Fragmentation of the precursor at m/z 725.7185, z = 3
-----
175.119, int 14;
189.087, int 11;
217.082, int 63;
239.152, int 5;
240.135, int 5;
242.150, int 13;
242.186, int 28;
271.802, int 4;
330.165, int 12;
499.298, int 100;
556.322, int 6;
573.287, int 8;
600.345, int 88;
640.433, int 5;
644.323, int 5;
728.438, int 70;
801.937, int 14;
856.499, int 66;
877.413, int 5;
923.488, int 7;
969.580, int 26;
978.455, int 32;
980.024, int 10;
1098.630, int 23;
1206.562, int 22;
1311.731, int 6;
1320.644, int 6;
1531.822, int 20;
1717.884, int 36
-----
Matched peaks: y5+ at 499.298, y6+ at 600.345, y7+ at 728.438, y8+ at 856.499, b2+ at 217.082, y17+ at 1717.884, b10+ at 978.455, internal-LK at 242.186, y9+ at 969.580, y10+ at 1098.630, b12+ at 1206.562, y15+ at 1531.822, y1+ at 175.119, y16++ at 801.937, internal-IQ at 242.150, b3+ at 330.165, a2+ at 189.087, y19++ at 980.024, b5+ at 573.287, y18++ at 923.488, y13+ at 1311.731, b6+ at 644.323
Potential peptides:
1. SELKDAGYGGVEIQKTPVGAR	secure, 99%
Modified residues: none
Calculated mass: 2174.1331 Da
Share of listed intensity explained: 95%
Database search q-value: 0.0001
From protein: Small ribosomal subunit protein uS3 (rps3p, A0A060HGH8)
Protein positions: 23-43
Species: Nitrososphaera viennensis
Observed mass: 2174.134 Da
Residues whose order the peaks leave open: S1-E2, G7-Y8, P17-A20

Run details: The sample derives from Nitrososphaera viennensis EN76. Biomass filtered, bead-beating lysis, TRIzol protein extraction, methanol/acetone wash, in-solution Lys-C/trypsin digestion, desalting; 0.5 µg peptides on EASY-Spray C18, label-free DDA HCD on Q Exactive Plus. Experimental condition: strain: EN76; material: cells; treatment: copper limitation (TETA chelator); time: 13 days; extract: TRIzol protein extract. The digesting enzyme was trypsin. Spectrometer: Q Exactive Plus. Multiply charged fragments may be listed at their singly charged m/z, since the data were charge-deconvoluted.